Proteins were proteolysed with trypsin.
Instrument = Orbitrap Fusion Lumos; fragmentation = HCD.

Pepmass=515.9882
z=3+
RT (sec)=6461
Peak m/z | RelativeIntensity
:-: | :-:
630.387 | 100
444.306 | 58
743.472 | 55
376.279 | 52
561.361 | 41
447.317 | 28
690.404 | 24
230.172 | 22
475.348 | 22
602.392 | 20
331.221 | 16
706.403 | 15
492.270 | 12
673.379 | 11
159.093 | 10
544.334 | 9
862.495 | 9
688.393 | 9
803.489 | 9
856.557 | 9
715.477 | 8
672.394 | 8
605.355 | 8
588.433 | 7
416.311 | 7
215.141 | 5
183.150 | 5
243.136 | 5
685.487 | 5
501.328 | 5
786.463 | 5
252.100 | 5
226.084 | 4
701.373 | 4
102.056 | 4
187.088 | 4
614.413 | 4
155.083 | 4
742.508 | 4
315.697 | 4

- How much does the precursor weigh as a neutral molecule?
  1544.943 Da. Working: subtract the proton mass 1.00728 from the m/z, then multiply by 3.

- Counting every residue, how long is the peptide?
  The peptide has 9 residues.

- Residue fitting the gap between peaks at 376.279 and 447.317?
  Subtraction gives 71.038, which matches the residue mass of alanine (A) (71.037).

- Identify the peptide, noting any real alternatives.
  (+229.16)-TLWILENAK(+229.16) (0.99)

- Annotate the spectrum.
  b3: 630.387
b2: 444.306
b4: 743.472
y1: 376.279
y3: 561.361
y2: 447.317
y4: 690.404
intact tag: 230.172
a3: 602.392
b1: 331.221
y4-NH3: 673.379
immonium W: 159.093
y3-NH3: 544.334
y5: 803.489
b5: 856.557
a4: 715.477
y4-H2O: 672.394
a2: 416.311
int(LE-CO): 215.141
int(LE): 243.136
y5-NH3: 786.463
immonium E: 102.056

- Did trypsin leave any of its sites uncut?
  Missed sites: 0.

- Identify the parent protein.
  Outer membrane efflux protein (Dhaf_4479, B8FWI2), residues 126 to 134.